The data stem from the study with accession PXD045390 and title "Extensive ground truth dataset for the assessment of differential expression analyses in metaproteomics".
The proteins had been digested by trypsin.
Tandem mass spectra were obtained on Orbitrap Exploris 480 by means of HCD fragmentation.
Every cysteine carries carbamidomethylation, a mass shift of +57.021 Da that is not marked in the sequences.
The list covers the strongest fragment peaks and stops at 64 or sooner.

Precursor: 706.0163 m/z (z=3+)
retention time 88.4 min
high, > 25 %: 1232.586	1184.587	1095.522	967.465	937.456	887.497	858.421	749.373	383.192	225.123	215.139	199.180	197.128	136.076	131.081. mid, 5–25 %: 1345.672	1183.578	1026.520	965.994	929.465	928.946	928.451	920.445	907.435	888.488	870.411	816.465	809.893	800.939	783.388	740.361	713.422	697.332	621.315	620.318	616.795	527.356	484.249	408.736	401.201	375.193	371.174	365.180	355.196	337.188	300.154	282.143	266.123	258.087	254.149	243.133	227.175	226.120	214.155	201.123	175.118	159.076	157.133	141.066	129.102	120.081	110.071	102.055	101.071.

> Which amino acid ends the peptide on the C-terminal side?
Arginine, i.e. R.

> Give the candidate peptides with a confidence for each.
ELGTPCLIHQPSYSMLNR
ID confidence: firm, 99%
Lower-ranked matches: none close

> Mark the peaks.
101.07	Imm-Q
102.06	a1
110.07	Imm-H
131.08	internal GT-CO
136.08	Imm-Y
141.07	internal GT-H2O
159.08	internal GT
175.12	y1
199.18	internal LI-CO
215.14	a2
225.12	b2-H2O
226.12	internal QP
227.18	internal LI
243.13	b2
266.12	internal HQ
282.14	b3-H2O
300.15	b3
371.17	internal PCL
383.19	b4-H2O
401.20	b4
616.80	y10++
620.32	y5
621.32	internal PCLIH
749.37	internal PCLIHQ
783.39	y6
809.89	y13++
858.42	y14++
870.41	y7
928.45	y16-H2O++
928.95	y16-NH3++
937.46	y16++
967.47	y8
1095.52	y9
1232.59	y10
1345.67	y11